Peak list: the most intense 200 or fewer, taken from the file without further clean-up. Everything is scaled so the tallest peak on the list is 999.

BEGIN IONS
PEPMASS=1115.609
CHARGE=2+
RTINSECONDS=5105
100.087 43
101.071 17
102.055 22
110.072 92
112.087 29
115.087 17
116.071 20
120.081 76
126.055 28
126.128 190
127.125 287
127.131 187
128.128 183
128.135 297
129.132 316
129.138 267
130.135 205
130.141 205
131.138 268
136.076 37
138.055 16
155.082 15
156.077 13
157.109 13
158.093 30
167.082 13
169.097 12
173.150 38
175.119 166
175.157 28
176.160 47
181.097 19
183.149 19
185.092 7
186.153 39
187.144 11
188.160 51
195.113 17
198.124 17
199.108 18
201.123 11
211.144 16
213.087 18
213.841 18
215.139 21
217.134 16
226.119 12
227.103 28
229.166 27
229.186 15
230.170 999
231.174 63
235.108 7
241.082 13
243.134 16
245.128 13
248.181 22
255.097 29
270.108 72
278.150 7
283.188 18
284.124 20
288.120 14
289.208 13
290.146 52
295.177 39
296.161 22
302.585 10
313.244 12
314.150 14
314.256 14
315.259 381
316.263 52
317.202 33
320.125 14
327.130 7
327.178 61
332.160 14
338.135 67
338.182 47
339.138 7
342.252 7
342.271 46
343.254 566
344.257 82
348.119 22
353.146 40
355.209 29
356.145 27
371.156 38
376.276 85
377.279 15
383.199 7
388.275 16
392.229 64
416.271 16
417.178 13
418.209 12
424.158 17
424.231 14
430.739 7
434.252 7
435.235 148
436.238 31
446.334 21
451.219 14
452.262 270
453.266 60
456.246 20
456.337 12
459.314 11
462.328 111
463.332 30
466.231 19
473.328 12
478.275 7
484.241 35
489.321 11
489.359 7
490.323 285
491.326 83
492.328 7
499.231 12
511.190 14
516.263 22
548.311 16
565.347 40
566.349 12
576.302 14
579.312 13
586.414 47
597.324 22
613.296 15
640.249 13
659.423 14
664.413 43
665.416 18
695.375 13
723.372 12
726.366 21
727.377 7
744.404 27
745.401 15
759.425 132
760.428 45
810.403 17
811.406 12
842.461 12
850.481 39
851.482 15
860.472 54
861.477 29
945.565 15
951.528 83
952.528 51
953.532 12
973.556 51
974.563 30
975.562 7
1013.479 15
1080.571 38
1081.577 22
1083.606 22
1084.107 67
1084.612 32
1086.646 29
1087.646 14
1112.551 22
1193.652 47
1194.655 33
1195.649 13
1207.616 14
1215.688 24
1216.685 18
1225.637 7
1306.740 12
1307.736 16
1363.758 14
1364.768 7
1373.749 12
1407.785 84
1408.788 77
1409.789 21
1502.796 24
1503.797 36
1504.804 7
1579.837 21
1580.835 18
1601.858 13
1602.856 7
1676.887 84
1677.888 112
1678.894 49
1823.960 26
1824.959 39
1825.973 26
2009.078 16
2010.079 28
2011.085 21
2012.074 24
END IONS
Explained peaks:
| m/z | ion |
|---|---|
| 175.12 | y1 |
| 516.26 | y4 |
| 343.25 | b1 |
| 490.32 | b2 |
| 759.43 | b5 |
| 860.47 | b6 |
| 973.56 | b7 |
| 1086.65 | b8 |
| 1215.69 | b9 |
| 1373.75 | b11 |
| 1502.80 | b12 |
| 1601.86 | b13 |
| 157.11 | y1-H2O |
| 158.09 | y1-NH3 |
| 355.21 | y3-CH4SO |
| 452.26 | y4-CH4SO |
| 499.23 | y4-NH3 |
| 565.35 | y5-CH4SO |
| 664.41 | y6-CH4SO |
| 850.48 | y8-CH4SO |
| 951.53 | y9-CH4SO |
| 1080.57 | y10-CH4SO |
| 1193.65 | y11-CH4SO |
| 1306.74 | y12-CH4SO |
| 1407.79 | y13-CH4SO |
| 1579.84 | y15-CH4SO |
| 1676.89 | y16-CH4SO |
| 1823.96 | y17-CH4SO |
| 842.46 | b6-H2O |
| 315.26 | a1 |
| 462.33 | a2 |
| 945.57 | a7 |
| 1083.61 | precursor-CH4SO++ |
| 270.11 | int(PGD) |
| 288.12 | int(ETG) |
| 371.16 | int(PGDT) |
| 417.18 | int(FPGD) |
| 484.24 | int(PGDTI) |
| 597.32 | int(PGDTIL) |
| 102.06 | E immonium |
| 112.09 | R-NH3 immonium |
| 120.08 | F immonium |
| 230.17 | cleaved tag |
| 126.13 | reporter |
| 127.13 | reporter |
| 127.13 | reporter |
| 128.13 | reporter |
| 128.14 | reporter |
| 129.13 | reporter |
| 129.14 | reporter |
| 130.14 | reporter |
| 130.14 | reporter |
| 131.14 | reporter |
| 231.17 | cleaved tag isotope |
| 316.26 | a1 isotope |
| 344.26 | b1 isotope |
| 453.27 | y4-CH4SO isotope |
| 463.33 | a2 isotope |
| 491.33 | b2 isotope |
| 492.33 | b2 2nd isotope |
| 566.35 | y5-CH4SO isotope |
| 665.42 | y6-CH4SO isotope |
| 760.43 | b5 isotope |
| 851.48 | y8-CH4SO isotope |
| 861.48 | b6 isotope |
| 952.53 | y9-CH4SO isotope |
| 953.53 | y9-CH4SO 2nd isotope |
| 974.56 | b7 isotope |
| 975.56 | b7 2nd isotope |
| 1081.58 | y10-CH4SO isotope |
| 1087.65 | b8 isotope |
| 1194.66 | y11-CH4SO isotope |
| 1195.65 | y11-CH4SO 2nd isotope |
| 1216.69 | b9 isotope |
| 1307.74 | y12-CH4SO isotope |
| 1408.79 | y13-CH4SO isotope |
| 1409.79 | y13-CH4SO 2nd isotope |
| 1503.80 | b12 isotope |
| 1504.80 | b12 2nd isotope |
| 1580.84 | y15-CH4SO isotope |
| 1602.86 | b13 isotope |
| 1677.89 | y16-CH4SO isotope |
| 1678.89 | y16-CH4SO 2nd isotope |
| 1824.96 | y17-CH4SO isotope |
| 1825.97 | y17-CH4SO 2nd isotope |
Top hit: [TMT6plex]-IFPGDTILETGEVIPPM[Oxidation]R (very high, 99%)
Formula: C98[13C]4H165N22[15N]O30S | Calculated mass: 2229.1918 Da | Bonds covered: 12 of 17 | Species: Mus musculus | Observed mass: 2229.203 Da

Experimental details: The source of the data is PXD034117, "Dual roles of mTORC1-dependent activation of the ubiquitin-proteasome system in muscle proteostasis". Taxonomy: Mus musculus. Sample conditions: material: skeletal muscle. Enzymatic digestion was performed using trypsin. Tandem mass spectra were obtained on Q Exactive HF.